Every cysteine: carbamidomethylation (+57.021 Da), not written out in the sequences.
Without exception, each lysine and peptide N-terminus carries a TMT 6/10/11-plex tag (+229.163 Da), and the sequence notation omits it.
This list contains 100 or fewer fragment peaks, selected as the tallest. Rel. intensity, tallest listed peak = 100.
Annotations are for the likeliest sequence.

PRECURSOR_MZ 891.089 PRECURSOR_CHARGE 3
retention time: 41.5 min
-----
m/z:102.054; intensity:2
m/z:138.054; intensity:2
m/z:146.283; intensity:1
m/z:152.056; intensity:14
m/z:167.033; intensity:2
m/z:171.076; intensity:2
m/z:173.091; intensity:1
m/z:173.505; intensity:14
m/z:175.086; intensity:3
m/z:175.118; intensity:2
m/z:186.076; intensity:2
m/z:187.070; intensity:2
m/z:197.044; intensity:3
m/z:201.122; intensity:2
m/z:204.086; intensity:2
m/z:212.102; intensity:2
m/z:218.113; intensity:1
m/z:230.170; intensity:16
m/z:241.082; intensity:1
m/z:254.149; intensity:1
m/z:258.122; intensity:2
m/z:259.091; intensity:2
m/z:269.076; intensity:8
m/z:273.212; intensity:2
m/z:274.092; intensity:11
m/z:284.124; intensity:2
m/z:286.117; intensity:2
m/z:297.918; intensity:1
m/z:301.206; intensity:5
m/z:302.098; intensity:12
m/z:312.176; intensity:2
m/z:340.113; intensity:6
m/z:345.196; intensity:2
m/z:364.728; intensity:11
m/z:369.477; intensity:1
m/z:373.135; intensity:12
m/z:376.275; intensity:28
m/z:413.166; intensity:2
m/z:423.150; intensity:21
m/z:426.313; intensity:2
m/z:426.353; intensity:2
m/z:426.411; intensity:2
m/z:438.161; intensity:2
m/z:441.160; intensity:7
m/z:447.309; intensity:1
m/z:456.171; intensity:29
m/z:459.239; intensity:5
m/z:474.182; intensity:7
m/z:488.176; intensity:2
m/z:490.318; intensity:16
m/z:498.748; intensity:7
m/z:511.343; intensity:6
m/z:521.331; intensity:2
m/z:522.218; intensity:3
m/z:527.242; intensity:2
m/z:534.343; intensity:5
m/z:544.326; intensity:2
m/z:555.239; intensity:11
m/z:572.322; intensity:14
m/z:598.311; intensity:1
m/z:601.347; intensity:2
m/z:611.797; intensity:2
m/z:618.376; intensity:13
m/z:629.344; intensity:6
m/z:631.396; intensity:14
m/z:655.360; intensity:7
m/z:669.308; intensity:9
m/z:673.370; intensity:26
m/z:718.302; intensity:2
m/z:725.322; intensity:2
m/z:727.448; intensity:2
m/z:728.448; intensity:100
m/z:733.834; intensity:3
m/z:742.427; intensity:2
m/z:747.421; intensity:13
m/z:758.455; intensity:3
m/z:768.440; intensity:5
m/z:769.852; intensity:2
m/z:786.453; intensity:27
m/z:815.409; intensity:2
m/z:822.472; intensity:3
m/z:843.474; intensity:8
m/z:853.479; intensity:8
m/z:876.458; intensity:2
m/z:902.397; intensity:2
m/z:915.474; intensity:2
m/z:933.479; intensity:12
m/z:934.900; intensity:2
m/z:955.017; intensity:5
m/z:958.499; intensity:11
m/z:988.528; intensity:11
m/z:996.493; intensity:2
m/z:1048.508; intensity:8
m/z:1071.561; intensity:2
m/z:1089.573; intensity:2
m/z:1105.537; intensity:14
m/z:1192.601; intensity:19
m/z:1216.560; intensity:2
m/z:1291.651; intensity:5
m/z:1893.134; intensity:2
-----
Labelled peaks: y1 at 376.275, y2 at 490.318, y3 at 618.376, y4 at 747.421, y5 at 876.458, y6 at 933.479, y7 at 1048.508, y8 at 1105.537, b1 at 345.196, b2 at 459.239, b3 at 572.322, b4 at 673.370, b5 at 786.453, b6 at 988.528, b7 at 1089.573, y3-17 at 601.347, y6-18 at 915.474, y9-17 at 1216.560, y14-17^2 at 934.900, b4-18 at 655.360, b5-18 at 768.440, b7-18 at 1071.561, a3 at 544.326, a5 at 758.455, int DGE at 302.098, immonium E at 102.054, whole tag at 230.170
Interpretation: DNLTLW(ox)TSDM(ox)QGDGEEQNK
Estimated confidence: 0.90
Lower-ranked matches: none in contention
Matched intensity: 36%; Bond coverage: 15 of 18; From protein: 14-3-3 protein epsilon (YWHAE, P62258); Residues: 226-244; Measured neutral mass: 2670.245 Da; Residues whose order the peaks leave open: S8-Q11

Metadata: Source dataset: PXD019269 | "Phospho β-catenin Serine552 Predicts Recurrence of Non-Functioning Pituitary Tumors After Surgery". Biological source: Homo sapiens. Experimental condition: material: pituitary tumour tissue; clinical group: non-functioning pituitary tumour; extract: TiO2 phosphopeptide enrichment; tmt channels: non-invasive/non-recurrent (126), invasive (127, 129), recurrent (130); fraction: bRPLC fraction 3. The enzyme used for digestion was trypsin. Mass spectrometer LTQ Orbitrap, fragmentation HCD.